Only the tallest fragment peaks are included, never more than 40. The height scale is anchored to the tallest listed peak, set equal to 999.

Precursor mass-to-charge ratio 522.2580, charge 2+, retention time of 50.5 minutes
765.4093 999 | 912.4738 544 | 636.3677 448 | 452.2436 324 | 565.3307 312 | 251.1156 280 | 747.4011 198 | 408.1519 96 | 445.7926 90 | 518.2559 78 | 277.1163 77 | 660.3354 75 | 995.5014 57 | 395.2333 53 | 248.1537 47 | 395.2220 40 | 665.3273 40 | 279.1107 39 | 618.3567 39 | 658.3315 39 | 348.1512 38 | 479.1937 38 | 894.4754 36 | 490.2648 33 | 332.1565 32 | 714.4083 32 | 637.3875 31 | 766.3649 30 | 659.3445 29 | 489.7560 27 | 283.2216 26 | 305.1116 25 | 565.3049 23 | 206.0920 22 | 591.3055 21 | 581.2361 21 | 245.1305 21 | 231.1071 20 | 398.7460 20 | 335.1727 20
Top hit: MFEALGFTK
Est. probability: 0.99
Modified residues: none | Calculated monoisotopic mass: 1042.5158 Da | Mass error: -13.7 ppm | Backbone bonds with an ion: 6 of 8 | Precursor neutral mass: 1042.501 Da | Residues whose order the peaks leave open: F7-K9
Marked peaks: 251.1156 = a2+, 277.1163 = int. FE, 279.1107 = b2+, 348.1512 = int. FEA, 395.2333 = y3+, 408.1519 = b3+, 452.2436 = y4+, 479.1937 = b4+, 565.3307 = y5+, 618.3567 = y6-H2O+, 636.3677 = y6+, 747.4011 = y7-H2O+, 765.4093 = y7+, 894.4754 = y8-H2O+, 912.4738 = y8+

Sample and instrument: Cleavage enzyme: trypsin.